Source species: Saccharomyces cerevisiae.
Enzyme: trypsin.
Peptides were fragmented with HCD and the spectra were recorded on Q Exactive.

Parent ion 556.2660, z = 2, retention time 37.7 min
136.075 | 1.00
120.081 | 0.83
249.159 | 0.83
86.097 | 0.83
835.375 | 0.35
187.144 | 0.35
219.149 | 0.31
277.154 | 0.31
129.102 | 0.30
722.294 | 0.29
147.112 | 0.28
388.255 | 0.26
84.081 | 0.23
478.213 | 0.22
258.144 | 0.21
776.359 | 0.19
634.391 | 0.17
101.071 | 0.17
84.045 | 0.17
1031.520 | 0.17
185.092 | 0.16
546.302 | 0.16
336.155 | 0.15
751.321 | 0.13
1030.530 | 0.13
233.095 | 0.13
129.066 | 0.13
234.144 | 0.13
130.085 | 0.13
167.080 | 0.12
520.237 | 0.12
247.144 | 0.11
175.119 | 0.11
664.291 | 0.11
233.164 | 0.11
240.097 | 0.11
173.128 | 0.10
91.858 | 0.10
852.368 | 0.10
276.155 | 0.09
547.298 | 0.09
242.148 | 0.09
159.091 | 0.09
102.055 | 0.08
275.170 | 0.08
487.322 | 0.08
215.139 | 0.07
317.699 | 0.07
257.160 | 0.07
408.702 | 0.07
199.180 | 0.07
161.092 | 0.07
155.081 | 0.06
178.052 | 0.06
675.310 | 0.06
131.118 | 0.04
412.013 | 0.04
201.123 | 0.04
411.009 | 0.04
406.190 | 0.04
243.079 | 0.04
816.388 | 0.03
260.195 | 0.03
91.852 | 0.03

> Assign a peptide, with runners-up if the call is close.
{"YLISDNGDSK": 0.99}

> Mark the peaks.
147.11 = y1 +K; 234.14 = y2 +S; 406.19 = y4 +GD; 520.24 = y5 +N; 722.29 = y7 +SD; 835.38 = y8 +I; 277.15 = b2 +YL; 129.10 = y1-H2O; 130.09 = y1-NH3; 249.16 = a2; 84.08 = K-NH3 immonium; 86.10 = L/I immonium; 136.08 = Y immonium
Probably mixed in: EMTSWSDEK [z=2] - 276.16 = y2; 478.21 = y4; 664.29 = y5; 751.32 = y6; 852.37 = y7